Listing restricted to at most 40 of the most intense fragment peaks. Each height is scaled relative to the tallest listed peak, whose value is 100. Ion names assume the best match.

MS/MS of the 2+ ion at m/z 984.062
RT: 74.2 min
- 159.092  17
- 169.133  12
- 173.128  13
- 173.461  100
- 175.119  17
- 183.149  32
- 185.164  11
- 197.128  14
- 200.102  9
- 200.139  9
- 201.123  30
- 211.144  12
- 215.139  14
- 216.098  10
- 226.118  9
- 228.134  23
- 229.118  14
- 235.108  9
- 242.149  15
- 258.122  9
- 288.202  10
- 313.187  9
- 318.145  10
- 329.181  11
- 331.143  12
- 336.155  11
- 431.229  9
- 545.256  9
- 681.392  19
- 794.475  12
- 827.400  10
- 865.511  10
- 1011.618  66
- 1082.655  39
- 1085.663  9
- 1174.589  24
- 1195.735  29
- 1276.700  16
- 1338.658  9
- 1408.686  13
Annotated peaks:
200.139	a2
201.123	y2-NH3
228.134	b2
329.181	internal-TNL
545.256	b5
1011.618	y11
1082.655	y12
1195.735	y13
Best candidate: VQDTTNLLAPATGAVIALAK
Est. probability: 90%
Theoretical neutral mass: 1966.1099 Da
Matched intensity: 30%
Backbone bonds with an ion: 5 of 19

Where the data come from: Mouse cecal microbial communities were incubated anaerobically in diluted medium with inulin, either unlabeled or uniformly 13C-labeled, to trace substrate assimilation into proteins by proteomic stable isotope probing. Samples were taken over a 24-hour time course (0–24 h) with biological replicates and analysed by label-free metaproteomics. Cecal microbial cells incubated anaerobically at 37 °C in 10-fold diluted Gifu medium with 4 g/l inulin or U-13C-inulin; proteins trypsin-digested; label-free DDA LC-MS/MS on Orbitrap Fusion. Peptides were generated by digestion with trypsin. Mass spectrometer: Orbitrap Fusion. Fragmentation method: HCD.